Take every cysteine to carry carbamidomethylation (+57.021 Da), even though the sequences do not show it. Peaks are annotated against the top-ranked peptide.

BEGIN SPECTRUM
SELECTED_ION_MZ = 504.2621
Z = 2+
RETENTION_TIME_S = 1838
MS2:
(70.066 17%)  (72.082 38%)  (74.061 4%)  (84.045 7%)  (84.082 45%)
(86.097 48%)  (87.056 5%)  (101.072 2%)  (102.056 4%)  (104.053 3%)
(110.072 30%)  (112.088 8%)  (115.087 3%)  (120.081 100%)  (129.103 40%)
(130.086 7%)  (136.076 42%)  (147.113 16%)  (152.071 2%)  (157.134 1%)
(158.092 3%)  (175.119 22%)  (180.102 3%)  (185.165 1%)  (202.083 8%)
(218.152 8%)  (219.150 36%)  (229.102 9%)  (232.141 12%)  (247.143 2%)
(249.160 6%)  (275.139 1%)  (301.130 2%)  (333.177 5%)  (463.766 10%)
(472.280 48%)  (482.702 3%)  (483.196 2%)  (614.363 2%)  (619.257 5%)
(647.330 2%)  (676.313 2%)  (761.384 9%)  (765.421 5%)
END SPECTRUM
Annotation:
147.11  y1+
218.15  y2+
333.18  y3+
647.33  y6+
761.38  y7+
247.14  b2+
129.10  y1-H2O+
130.09  y1-NH3+
219.15  a2+
202.08  int. NS
72.08  Imm-V
84.08  Imm-K-NH3
86.10  Imm-L/I
87.06  Imm-N
120.08  Imm-F
Rank 1: FVNSNIDAK (99%)
Mods: none; Chemical formula: C44H70N12O15; Calculated monoisotopic mass: 1006.5084 Da; Explained intensity: 59%; Cleavages seen: 5 of 8; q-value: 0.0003; Measured neutral mass: 1006.510 Da; Order taken from the database: F1-V2, S4-I6

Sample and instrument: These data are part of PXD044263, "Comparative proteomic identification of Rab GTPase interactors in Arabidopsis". Material from Arabidopsis thaliana was analysed. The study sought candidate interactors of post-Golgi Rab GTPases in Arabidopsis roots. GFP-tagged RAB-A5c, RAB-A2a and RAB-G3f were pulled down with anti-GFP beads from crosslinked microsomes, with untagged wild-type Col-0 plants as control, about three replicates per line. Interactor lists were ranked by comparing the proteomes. Sample details: strain: Col-0; material: roots; treatment: naphthyl acetic acid; dose: 5 µM; time: 3 days after treatment (17 days growth); medium: 0.3x Murashige and Skoog, 1% sucrose, liquid; extract: anti-GFP co-immunoprecipitation of crosslinked microsomes. The peptides come from proteins digested with trypsin. The data come from Q Exactive.